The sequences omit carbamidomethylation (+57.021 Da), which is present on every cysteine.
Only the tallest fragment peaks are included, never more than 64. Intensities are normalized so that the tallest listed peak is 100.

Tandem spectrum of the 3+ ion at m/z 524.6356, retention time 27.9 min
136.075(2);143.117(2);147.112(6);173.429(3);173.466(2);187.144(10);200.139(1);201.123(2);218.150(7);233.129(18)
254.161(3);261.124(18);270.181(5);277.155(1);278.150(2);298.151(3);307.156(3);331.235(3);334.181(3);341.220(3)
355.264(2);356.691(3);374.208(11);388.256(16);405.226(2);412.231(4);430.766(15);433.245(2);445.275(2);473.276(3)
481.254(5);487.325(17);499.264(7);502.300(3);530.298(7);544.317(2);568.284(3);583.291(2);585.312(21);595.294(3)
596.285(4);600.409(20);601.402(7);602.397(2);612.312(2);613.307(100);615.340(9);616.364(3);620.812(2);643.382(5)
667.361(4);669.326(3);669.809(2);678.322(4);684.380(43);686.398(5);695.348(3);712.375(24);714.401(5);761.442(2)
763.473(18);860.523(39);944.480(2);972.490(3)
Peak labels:
| m/z | ion |
|---|---|
| 147.112 | y1 |
| 218.150 | y2 |
| 331.235 | y3 |
| 388.256 | y4 |
| 487.325 | y5 |
| 600.409 | y6 |
| 763.473 | y7 |
| 860.523 | y8 |
| 430.766 | y8²⁺ |
| 254.161 | b2 |
| 412.231 | b4 |
| 499.264 | b5 |
| 613.307 | b6 |
| 307.156 | b6²⁺ |
| 712.375 | b7 |
| 356.691 | b7²⁺ |
| 972.490 | b9 |
| 200.139 | y2-H2O |
| 201.123 | y2-NH3 |
| 481.254 | b5-H2O |
| 595.294 | b6-H2O |
| 596.285 | b6-NH3 |
| 298.151 | b6-H2O²⁺ |
| 695.348 | b7-NH3 |
| 585.312 | a6 |
| 684.380 | a7 |
| 233.129 | internal PY-CO |
| 261.124 | internal PY |
| 270.181 | internal IVG |
| 277.155 | internal YI |
| 341.220 | internal VGLA |
| 374.208 | internal PYI |
| 433.245 | internal YIVG |
| 473.276 | internal VPYI |
| 530.298 | internal PYIVG |
| 643.382 | internal PYIVGL |
| 136.075 | immonium Y |
Likeliest peptide: RPGTSNVPYIVGLAK
Posterior probability: 0.99
Precursor error: +1.2 ppm | Intensity explained: 84% | Cleavages seen: 12 of 14 | Residues whose order the peaks leave open: R1-P2, G3-T4

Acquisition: Material from Fusobacterium nucleatum subsp. nucleatum ATCC 23726 was analysed. Conditions of this sample: strain: ATCC 23726. Protease: trypsin. The measurements used Orbitrap Fusion as the mass spectrometer and HCD for fragmentation.